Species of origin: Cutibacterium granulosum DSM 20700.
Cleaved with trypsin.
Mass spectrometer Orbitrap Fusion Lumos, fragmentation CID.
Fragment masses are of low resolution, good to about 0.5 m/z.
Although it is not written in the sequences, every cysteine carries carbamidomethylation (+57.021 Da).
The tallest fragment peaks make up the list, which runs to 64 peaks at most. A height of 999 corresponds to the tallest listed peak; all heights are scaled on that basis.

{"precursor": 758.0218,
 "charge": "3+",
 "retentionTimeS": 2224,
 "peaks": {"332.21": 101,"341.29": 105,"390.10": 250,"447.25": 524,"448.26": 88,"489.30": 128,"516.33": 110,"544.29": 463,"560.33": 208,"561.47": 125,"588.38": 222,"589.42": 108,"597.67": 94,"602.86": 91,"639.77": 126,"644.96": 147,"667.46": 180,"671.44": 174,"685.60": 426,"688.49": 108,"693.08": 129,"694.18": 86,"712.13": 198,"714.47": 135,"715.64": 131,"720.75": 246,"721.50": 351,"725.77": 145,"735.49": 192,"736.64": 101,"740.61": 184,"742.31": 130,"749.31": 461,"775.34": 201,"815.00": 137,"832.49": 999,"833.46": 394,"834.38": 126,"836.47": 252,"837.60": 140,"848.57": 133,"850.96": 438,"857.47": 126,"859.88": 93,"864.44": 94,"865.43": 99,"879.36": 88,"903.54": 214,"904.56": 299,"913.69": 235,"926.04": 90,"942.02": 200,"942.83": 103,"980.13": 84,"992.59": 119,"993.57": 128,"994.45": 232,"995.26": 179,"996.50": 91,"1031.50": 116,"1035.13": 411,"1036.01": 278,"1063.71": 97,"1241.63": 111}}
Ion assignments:
| m/z | ion |
|---|---|
| 390.10 | y3 |
| 447.25 | y4 |
| 560.33 | y5 |
| 688.49 | y6 |
| 775.34 | y7 |
| 832.49 | y8 |
| 903.54 | y9 |
| 1031.50 | y10 |
| 516.33 | y10^2 |
| 1241.63 | b12 |
| 685.60 | b13^2 |
| 720.75 | b14^2 |
| 749.31 | b15^2 |
| 913.69 | b18^2 |
| 1035.13 | b20^2 |
| 1063.71 | b21^2 |
| 904.56 | b18-H2O^2 |
| 448.26 | y4 isotope |
| 833.46 | y8 isotope |
Peptide: VSVSTGEHDEAEQAGSQIGWGK, 0.99
Explained intensity: 44% | Protein match: PTS lactose transporter subunit IIC (L860_08825, A0A9X5R0Q2) | Position in protein: 312-333 | Organism: Cutibacterium granulosum